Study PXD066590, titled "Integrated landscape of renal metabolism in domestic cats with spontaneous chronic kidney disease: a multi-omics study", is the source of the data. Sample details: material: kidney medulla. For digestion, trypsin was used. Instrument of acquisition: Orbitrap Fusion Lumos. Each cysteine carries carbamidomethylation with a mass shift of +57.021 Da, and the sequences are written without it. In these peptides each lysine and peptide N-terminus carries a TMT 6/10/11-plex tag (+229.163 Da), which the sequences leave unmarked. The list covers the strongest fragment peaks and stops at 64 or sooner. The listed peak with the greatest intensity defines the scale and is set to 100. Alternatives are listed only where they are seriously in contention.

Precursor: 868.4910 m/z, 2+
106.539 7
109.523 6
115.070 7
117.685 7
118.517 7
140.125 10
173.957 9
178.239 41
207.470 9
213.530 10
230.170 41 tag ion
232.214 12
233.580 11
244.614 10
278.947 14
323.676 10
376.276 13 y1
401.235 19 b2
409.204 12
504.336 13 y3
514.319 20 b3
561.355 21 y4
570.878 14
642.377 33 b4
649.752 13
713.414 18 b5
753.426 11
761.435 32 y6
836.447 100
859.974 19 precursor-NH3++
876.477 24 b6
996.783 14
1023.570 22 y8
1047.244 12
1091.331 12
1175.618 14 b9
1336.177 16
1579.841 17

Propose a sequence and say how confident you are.
1) GNLQAYVAEGGAK	very high, 99%

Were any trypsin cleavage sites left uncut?
The peptide contains none.

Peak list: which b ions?
b2, b3, b4, b5, b6 and b9.